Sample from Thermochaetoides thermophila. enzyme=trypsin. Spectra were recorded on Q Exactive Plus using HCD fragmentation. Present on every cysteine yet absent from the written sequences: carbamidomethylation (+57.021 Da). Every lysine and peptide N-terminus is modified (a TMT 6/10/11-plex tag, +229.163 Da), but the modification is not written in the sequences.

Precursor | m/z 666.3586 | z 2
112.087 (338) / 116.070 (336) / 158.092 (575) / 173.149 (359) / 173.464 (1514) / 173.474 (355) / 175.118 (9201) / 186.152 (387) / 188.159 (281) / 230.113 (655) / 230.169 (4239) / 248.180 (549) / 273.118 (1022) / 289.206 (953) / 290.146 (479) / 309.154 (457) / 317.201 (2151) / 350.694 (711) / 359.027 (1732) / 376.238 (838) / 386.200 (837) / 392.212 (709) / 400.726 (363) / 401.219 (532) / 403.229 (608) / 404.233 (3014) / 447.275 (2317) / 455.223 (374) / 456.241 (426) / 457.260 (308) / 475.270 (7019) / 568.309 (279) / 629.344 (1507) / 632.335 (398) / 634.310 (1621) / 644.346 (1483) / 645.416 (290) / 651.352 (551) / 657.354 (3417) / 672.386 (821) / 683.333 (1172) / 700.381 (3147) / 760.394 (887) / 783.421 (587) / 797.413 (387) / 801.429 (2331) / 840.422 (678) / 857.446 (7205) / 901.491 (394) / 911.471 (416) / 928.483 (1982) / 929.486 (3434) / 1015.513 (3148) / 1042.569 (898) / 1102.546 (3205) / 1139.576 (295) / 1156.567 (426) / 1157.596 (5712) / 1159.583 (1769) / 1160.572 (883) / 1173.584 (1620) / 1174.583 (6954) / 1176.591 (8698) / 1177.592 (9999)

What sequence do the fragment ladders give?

The uncharged mass of the precursor at m/z 666.3586 (2+) is 1330.703 Da.

y ions read from the C-terminal end; the starting point is water plus a proton (19.018):
y1 175.118: +156.100 = R
y2 290.146: +115.028 = D
y3 403.229: +113.083 = L/I
y5 632.335: +229.106 = a gap consistent with Q + T
y? 760.394: +128.059 = a gap consistent with Q, or A + G
y? 857.446: +97.052 = P
y? 928.483: +71.037 = A
y? 1015.513: +87.030 = S
Last y ion to whole peptide (MH+): 316.20 = S with the terminal +229.16

The b ladder begins at 1.007 (a proton) and is read from the N-terminus:
b1 317.201: +316.194 = S with the terminal +229.16
b2 404.233: +87.032 = S
b3 475.270: +71.037 = A
b5 629.344: +154.074 = a gap consistent with G + P
b6 700.381: +71.037 = A
b7 801.429: +101.048 = T
b8 929.486: +128.057 = Q
b9 1042.569: +113.083 = L/I
b10 1157.596: +115.027 = D
The whole peptide (MH+ - H2O) lies 156.10 above the last b ion, matching R

Joining the ladders at b 629.344 and y 760.394: 57.02 = G

The sequence assigned to this spectrum is SSAPGATQLDR, and its computed mass is 1330.704 Da. The ladders do not distinguish L from I.

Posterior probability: 0.99
Peaks accounted for:
y1: 175.12
y2: 290.15
y3: 403.23
y5: 632.34
y7: 760.39
y8: 857.45
y9: 928.48
y10: 1015.51
b1: 317.20
b2: 404.23
b3: 475.27
b5: 629.34
b6: 700.38
b7: 801.43
b8: 929.49
b9: 1042.57
b10: 1157.60
y1-NH3: 158.09
y2-NH3: 273.12
y3-NH3: 386.20
y8-NH3: 840.42
b3-H2O: 457.26
b7-H2O: 783.42
b8-H2O: 911.47
a1: 289.21
a2: 376.24
a3: 447.28
a6: 672.39
a8: 901.49
precursor-H2O²⁺: 657.35
TQ internal: 230.11
PGATQ internal: 455.22
PGATQL internal: 568.31
imm R-NH3: 112.09
cleaved tag: 230.17